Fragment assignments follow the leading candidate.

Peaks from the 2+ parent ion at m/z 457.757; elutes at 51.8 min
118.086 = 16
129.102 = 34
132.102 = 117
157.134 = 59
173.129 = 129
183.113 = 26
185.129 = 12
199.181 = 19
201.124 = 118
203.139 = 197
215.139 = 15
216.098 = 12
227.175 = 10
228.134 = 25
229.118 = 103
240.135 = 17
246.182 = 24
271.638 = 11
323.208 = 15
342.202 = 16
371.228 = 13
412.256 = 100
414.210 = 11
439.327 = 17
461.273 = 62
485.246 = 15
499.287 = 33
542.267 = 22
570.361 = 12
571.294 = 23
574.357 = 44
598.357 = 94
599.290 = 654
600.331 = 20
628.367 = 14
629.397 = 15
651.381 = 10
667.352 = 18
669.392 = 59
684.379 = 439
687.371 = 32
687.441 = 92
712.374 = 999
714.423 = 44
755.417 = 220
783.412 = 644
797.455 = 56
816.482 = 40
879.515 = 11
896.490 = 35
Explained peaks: 132.102 [y1] | 203.139 [y2] | 414.210 [b4] | 485.246 [b5] | 542.267 [b6] | 271.638 [b6^2] | 599.290 [b7] | 712.374 [b8] | 783.412 [b9] | 185.129 [y2-H2O] | 571.294 [a7] | 684.379 [a8] | 755.417 [a9] | 228.134 [internal GGL]
Best hit: REAGAGGLAI (prob. 0.99)
Modifications: none
Chemical formula: C38H67N13O13
Matched intensity: 70%
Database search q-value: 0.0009
Source protein: Filamin-A (FLNA, P21333)
Organism: Homo sapiens
Measured neutral mass: 913.499 Da

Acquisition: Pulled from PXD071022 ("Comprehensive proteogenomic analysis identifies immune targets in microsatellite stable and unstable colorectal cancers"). Species: Homo sapiens. Sample details: material: primary tumor tissue (large intestine); clinical group: mucinous adenocarcinoma; extract: HLA class I peptides (W6/32 immunoprecipitation). The experiment did not involve protease digestion of the sample. The experiment used Orbitrap Ascend as its mass spectrometer.